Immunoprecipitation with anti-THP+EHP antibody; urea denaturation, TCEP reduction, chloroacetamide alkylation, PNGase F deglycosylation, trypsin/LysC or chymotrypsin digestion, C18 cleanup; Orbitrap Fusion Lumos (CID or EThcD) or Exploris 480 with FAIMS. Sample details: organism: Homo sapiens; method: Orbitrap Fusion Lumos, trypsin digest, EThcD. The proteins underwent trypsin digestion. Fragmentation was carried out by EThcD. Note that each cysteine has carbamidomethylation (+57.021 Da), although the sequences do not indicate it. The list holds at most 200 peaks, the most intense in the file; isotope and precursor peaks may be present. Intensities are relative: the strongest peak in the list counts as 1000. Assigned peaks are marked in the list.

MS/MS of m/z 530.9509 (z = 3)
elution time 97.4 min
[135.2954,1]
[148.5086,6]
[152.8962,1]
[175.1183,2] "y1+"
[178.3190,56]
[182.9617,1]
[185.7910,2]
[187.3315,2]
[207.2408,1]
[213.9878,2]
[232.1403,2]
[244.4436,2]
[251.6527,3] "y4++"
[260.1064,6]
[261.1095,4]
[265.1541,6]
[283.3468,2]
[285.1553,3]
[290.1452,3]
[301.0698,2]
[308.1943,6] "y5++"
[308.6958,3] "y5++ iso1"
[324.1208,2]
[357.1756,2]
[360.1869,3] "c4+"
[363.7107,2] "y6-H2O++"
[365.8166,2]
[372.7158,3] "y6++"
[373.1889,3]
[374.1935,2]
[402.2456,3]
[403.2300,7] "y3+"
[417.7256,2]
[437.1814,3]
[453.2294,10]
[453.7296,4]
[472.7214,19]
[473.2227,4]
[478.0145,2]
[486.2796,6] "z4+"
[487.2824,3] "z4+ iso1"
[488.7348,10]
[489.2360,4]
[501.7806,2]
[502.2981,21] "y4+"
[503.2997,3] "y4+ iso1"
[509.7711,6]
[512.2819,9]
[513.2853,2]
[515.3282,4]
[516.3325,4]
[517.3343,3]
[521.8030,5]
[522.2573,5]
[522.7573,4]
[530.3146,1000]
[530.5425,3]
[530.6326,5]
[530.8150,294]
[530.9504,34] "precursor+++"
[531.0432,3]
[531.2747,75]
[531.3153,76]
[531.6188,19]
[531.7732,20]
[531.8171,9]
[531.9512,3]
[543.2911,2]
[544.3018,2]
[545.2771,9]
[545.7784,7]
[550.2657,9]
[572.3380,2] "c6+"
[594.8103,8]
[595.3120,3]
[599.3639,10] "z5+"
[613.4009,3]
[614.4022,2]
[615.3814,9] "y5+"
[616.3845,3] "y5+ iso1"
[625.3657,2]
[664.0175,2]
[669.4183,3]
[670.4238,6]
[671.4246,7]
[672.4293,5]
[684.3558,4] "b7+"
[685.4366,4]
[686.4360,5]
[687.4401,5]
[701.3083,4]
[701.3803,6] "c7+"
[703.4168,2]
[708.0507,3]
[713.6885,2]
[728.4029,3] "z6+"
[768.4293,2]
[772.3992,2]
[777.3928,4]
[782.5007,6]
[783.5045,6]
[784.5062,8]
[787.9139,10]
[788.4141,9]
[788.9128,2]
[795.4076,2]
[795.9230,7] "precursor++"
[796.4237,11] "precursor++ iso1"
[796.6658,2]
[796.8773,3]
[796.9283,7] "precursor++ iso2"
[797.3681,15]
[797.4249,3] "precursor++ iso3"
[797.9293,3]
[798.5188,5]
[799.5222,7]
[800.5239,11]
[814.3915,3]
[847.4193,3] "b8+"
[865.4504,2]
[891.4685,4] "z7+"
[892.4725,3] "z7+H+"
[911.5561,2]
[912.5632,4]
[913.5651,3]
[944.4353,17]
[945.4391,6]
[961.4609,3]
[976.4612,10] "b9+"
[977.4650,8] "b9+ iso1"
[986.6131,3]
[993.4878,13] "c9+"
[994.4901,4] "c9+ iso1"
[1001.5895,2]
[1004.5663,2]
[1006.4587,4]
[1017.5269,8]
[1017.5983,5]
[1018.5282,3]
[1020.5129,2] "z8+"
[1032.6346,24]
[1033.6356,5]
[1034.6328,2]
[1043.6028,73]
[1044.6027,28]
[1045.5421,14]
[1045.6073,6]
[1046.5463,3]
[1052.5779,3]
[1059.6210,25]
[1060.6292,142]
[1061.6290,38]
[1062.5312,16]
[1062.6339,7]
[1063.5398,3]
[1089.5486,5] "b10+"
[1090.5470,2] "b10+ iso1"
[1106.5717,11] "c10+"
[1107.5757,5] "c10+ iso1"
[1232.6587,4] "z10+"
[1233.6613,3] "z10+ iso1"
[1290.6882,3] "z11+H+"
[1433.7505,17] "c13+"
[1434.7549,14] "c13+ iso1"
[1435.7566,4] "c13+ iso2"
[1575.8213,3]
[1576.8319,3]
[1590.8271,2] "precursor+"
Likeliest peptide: TPSGVIEYEIVEVR (99%)
Modified residues: none | Monoisotopic mass: 1589.8301 Da | Explained intensity: 11% | Bonds covered: 8 of 13 | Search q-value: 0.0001 | Measured neutral mass: 1589.831 Da